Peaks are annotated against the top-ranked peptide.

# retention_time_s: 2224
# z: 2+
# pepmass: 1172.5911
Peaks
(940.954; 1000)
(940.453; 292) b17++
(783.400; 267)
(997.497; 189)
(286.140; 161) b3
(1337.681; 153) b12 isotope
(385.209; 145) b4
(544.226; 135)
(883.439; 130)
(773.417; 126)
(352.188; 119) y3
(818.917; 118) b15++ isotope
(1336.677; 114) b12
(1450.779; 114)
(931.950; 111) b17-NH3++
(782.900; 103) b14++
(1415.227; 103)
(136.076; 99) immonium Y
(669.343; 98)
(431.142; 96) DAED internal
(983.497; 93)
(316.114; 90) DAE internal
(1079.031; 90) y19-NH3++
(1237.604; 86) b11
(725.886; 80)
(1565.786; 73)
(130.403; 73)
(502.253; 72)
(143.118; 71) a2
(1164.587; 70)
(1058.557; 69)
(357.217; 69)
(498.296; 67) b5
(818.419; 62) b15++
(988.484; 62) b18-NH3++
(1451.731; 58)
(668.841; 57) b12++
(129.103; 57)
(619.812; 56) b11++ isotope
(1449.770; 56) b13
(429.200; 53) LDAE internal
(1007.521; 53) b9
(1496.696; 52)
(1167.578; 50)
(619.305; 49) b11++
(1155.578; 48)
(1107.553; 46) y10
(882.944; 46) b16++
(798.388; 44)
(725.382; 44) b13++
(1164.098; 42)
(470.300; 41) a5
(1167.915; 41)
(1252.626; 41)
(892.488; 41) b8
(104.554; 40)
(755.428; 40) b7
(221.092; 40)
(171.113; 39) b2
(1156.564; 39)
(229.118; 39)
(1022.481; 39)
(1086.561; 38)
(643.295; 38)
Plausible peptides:
1) GIDVLKEHDTEVLDAEDIYGI (almost certain, 99%)
Mods: none; Chemical formula: C103H162N24O38; Cleavages seen: 15 of 20; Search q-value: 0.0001; Protein: Acetohydroxyacid synthase small subunit Related (MMP0716, Q6LZB3); Protein's organism: Methanococcus maripaludis

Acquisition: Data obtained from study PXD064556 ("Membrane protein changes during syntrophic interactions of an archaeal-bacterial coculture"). Species listed for the study: Nitratidesulfovibrio vulgaris str. Hildenborough and Methanococcus maripaludis S2. Sample conditions: treatment: monoculture; material: whole cells; medium: CCMA medium, anaerobic, 37 °C; time: stationary phase. Proteins were subjected to digestion with trypsin. How were the spectra acquired? On Orbitrap Exploris 480, using HCD.